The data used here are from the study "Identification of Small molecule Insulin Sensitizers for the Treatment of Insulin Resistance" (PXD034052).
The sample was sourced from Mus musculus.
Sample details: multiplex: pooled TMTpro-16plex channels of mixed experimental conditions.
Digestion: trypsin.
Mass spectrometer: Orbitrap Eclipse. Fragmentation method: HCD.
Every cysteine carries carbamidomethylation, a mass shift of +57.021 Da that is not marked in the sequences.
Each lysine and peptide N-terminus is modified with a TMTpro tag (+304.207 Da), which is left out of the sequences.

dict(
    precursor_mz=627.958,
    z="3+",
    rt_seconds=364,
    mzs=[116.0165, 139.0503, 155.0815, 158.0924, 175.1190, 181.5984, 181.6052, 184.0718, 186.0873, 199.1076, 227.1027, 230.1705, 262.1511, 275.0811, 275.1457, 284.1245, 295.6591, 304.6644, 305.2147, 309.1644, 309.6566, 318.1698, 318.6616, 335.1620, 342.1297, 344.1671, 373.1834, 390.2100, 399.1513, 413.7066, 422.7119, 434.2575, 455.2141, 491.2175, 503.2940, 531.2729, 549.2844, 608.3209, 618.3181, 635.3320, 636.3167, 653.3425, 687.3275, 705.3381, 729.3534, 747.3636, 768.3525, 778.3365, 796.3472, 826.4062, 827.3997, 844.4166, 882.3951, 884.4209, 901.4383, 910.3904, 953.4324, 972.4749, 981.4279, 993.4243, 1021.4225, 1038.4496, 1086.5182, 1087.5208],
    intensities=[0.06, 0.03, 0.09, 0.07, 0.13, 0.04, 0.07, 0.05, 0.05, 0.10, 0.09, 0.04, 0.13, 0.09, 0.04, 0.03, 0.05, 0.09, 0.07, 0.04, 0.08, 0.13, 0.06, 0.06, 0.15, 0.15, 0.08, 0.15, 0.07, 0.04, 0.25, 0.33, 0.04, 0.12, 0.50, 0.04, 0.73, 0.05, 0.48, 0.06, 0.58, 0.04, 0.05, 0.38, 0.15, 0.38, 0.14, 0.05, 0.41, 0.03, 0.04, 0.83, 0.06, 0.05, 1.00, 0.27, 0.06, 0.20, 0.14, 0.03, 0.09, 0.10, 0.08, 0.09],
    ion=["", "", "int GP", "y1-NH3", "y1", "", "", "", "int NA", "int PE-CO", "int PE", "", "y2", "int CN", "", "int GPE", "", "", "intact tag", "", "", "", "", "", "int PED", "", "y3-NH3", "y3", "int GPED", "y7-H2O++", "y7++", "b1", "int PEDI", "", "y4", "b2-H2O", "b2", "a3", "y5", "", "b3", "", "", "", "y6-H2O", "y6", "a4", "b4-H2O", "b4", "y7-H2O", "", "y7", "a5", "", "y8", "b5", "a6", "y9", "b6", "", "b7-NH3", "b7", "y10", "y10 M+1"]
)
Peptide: EDSCNAGPEDIQSR
ID confidence: firm, 99%
Mods: only the fixed ones
Elemental formula: C68[13C]7H121N21[15N]2O31S
Monoisotopic mass: 1880.8495 Da
Matched intensity: 83%
Bonds covered: 13 of 13
From protein: Muskelin (Mkln1, O89050)
Location: 443-456
Species: Mus musculus
Neutral mass: 1880.852 Da
Order not fixed by the main ion series: none